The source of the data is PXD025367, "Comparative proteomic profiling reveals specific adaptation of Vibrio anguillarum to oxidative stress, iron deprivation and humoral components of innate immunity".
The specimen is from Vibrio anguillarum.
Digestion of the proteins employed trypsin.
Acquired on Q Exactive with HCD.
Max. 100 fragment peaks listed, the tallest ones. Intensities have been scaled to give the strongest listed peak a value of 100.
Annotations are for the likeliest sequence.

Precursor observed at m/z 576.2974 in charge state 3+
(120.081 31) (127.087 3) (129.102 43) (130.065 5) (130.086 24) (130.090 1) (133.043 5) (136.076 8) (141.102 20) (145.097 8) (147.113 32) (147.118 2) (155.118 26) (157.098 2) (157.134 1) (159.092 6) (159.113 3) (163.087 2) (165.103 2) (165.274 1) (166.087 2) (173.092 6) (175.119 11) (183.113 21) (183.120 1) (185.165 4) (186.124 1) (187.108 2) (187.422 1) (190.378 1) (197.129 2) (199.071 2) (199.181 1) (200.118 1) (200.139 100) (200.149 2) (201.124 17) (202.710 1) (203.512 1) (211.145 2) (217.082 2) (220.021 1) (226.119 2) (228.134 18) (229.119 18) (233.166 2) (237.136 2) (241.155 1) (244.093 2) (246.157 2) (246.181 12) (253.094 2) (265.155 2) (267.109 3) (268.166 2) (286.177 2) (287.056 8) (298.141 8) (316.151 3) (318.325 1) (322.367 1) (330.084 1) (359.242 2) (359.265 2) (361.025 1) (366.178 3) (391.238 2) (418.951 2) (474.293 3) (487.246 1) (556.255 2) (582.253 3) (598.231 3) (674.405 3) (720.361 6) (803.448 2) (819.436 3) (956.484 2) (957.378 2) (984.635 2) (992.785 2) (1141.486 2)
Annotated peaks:
| m/z | ion |
|---|---|
| 147.113 | y1+ |
| 246.181 | y2+ |
| 359.265 | y3+ |
| 474.293 | y4+ |
| 720.361 | y6+ |
| 819.436 | y7+ |
| 956.484 | y8+ |
| 228.134 | b2+ |
| 129.102 | y1-H2O+ |
| 130.086 | y1-NH3+ |
| 200.139 | a2+ |
| 298.141 | int VES-H2O |
| 316.151 | int VES |
| 366.178 | int VEH |
Call: NIVESVEHVMDDIVK [0.99]
PTMs: none
Formula: C74H123N19O26S
Monoisotopic mass: 1725.8607 Da
Explained intensity: 47%
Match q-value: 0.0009
Measured neutral mass: 1725.870 Da